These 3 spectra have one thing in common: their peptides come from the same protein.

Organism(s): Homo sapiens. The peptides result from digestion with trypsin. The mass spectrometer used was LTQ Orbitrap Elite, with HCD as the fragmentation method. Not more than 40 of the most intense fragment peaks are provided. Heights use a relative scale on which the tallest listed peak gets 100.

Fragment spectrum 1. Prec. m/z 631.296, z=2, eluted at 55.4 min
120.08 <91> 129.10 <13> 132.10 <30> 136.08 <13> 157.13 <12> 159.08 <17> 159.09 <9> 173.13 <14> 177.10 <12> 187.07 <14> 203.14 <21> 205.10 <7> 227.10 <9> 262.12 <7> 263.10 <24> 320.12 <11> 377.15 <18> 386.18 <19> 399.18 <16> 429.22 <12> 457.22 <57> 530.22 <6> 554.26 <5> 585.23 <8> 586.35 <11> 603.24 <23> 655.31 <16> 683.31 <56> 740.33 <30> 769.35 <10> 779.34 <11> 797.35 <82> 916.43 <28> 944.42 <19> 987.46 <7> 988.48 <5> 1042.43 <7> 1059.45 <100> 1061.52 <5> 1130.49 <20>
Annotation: 132.10 = y1 +I | 203.14 = y2 +A | 386.18 = b3 +NRD | 457.22 = b4 +A | 554.26 = b5 +P | 683.31 = b6 +E | 740.33 = b7 +G | 797.35 = b8 +G | 399.18 = b8^2 | 944.42 = b9 +F | 1059.45 = b10 +D | 530.22 = b10^2 | 1130.49 = b11 +A | 779.34 = b8-H2O | 1042.43 = b10-NH3 | 429.22 = a4 | 655.31 = a6 | 769.35 = a8 | 916.43 = a9 | 159.08 = int(DA-CO) | 177.10 = int(GF-CO) | 187.07 = int(DA) | 205.10 = int(GF) | 227.10 = int(PE) | 262.12 = int(GGF) | 263.10 = int(FD) | 320.12 = int(GFD) | 377.15 = int(GGFD) | 603.24 = int(PEGGFD) | 120.08 = F immonium
Call: NRDAPEGGFDAI (near certain)

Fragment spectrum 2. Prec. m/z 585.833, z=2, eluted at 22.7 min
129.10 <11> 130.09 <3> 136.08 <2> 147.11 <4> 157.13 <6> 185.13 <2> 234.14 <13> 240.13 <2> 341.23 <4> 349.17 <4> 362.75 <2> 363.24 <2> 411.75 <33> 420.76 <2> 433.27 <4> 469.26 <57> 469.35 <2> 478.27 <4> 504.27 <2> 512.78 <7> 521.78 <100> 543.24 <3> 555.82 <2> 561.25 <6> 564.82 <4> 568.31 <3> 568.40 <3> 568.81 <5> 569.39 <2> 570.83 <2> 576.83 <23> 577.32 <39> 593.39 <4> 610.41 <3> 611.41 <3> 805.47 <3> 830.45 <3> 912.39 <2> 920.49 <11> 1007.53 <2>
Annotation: 147.11 = y1 +K | 234.14 = y2 +S | 349.17 = y3 +D | 561.25 = y5 +PD | 185.13 = b2 +AL | 341.23 = b3 +R | 610.41 = b5 +LR | 411.75 = b7^2 +PD | 469.26 = b8^2 +D | 512.78 = b9^2 +S | 129.10 = y1-H2O | 130.09 = y1-NH3 | 543.24 = y5-H2O | 593.39 = b5-NH3 | 805.47 = b7-NH3 | 920.49 = b8-NH3 | 1007.53 = b9-NH3 | 504.27 = b9-NH3^2 | 157.13 = a2 | 576.83 = p-H2O^2 | 577.32 = p-NH3^2
Call: ALRLRPDDSK (near certain)

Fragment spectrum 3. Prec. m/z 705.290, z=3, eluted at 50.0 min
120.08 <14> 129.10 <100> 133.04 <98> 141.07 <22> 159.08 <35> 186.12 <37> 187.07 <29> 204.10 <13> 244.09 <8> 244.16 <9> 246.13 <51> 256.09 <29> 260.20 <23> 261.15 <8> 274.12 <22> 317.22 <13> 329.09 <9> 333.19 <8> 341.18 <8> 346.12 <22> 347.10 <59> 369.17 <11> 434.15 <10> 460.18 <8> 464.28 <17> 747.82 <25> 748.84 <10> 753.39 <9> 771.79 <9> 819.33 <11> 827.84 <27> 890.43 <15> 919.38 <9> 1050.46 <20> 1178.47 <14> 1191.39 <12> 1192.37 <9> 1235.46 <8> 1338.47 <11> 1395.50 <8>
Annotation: 260.20 = y2 +KI | 317.22 = y3 +G | 464.28 = y4 +F | 890.43 = y8 | 1050.46 = y9 +C[Carbamidomethyl] | 747.82 = y13^2 | 827.84 = y14^2 +C[Carbamidomethyl] | 187.07 = b2 +GE | 347.10 = b3 +C[Carbamidomethyl] | 460.18 = b4 +L | 819.33 = y14-NH3^2 | 329.09 = b3-H2O | 159.08 = a2 | 333.19 = int(FGK) | 346.12 = int(C[Carbamidomethyl]GQ) | 434.15 = int(C[Carbamidomethyl]LC[Carbamidomethyl]) | 120.08 = F immonium | 133.04 = C(cam) immonium
Call: GEC[Carbamidomethyl]LC[Carbamidomethyl]GQC[Carbamidomethyl]VC[Carbamidomethyl]HSSDFGKI (near certain)

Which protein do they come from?
Integrin beta-3 (ITGB3, P05106).

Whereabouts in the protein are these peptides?
ALRLRPDDSK (115-124), NRDAPEGGFDAI (241-252), GECLCGQCVCHSSDFGKI (525-542).

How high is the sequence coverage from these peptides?
40 of 788 amino acid residues (5%).